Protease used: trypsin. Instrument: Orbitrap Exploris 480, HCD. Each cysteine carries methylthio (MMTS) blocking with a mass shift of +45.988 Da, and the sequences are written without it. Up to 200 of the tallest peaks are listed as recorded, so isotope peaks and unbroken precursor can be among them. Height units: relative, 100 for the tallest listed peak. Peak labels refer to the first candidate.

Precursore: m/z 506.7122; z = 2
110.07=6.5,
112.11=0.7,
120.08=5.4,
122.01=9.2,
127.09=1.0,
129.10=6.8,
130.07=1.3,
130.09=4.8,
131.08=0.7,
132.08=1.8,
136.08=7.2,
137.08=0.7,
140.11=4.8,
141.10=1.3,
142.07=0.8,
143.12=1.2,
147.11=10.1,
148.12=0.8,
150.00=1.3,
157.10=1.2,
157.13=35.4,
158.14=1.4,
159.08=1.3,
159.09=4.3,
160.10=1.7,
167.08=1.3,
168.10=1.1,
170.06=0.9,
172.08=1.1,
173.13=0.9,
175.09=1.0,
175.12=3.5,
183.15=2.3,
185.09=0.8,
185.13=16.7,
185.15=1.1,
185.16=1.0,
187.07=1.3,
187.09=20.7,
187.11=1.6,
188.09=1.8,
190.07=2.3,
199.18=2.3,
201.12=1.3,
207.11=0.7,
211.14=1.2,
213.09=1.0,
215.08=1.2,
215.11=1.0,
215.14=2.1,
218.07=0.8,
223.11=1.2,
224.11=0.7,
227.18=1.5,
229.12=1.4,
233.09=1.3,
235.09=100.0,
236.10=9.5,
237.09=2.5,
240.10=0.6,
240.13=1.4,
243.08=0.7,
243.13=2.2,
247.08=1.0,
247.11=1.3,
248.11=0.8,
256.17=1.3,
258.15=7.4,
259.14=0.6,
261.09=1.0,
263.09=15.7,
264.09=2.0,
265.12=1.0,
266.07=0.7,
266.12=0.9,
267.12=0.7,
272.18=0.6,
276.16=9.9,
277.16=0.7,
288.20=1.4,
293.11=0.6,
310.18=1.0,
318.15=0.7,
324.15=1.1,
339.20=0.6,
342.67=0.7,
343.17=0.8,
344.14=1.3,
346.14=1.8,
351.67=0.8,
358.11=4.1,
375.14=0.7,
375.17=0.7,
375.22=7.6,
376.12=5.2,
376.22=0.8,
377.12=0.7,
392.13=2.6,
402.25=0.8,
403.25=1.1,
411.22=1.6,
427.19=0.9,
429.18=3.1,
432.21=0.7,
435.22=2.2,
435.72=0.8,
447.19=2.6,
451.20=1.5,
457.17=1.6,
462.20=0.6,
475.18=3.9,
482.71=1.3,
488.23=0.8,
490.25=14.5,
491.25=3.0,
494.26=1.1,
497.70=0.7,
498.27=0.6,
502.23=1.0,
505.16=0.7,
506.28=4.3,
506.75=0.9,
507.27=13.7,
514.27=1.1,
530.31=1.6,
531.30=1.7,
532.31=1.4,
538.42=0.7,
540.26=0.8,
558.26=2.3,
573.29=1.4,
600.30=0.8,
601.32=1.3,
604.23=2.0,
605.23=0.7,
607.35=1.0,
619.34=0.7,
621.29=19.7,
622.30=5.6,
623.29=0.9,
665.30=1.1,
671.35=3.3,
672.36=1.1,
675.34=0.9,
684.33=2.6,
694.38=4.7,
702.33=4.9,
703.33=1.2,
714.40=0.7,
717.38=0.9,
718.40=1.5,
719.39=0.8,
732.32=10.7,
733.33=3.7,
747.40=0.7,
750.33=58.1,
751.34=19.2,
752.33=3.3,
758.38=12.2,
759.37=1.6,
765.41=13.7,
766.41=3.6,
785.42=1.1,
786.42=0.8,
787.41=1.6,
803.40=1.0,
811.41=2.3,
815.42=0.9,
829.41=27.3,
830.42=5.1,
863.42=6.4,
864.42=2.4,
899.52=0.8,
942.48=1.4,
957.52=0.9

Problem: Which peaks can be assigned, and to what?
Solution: a1 122.01 | y1-H2O 129.10 | y1-NH3 130.09 | y1 147.11 | y1 isotope 148.12 | int. VE-CO 201.12 | int. LE-CO 215.14 | int. VE 229.12 | int. EM-CO 233.09 | a2 235.09 | a2 isotope 236.10 | int. EM-H2O 243.08 | int. LE 243.13 | int. MD 247.08 | y2-H2O 258.15 | int. EM 261.09 | b2 263.09 | b2 isotope 264.09 | y2 276.16 | y2 isotope 277.16 | int. MDV 346.14 | int. EMD-H2O 358.11 | y3 375.22 | int. EMD 376.12 | y3 isotope 376.22 | int. EMD isotope 377.12 | b3 392.13 | y7++ 432.21 | int. EMDV 475.18 | y4 490.25 | y4 isotope 491.25 | prec-H2O++ 497.70 | y5 621.29 | y5 isotope 622.30 | y6-H2O 732.32 | y6-H2O isotope 733.33 | y6 750.33 | y6 isotope 751.34 | y7 863.42 | y7 isotope 864.42

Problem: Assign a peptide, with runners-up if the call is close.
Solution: CLEMDVEK
Conf.: 99%
Runners-up: n/a

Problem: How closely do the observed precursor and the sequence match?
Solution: A theoretical m/z of 506.7110 puts the error at +2.3 ppm.

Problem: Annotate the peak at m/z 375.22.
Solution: The signal at m/z 375.22 corresponds to y3, namely the last 3 residues (VEK), charge 1+.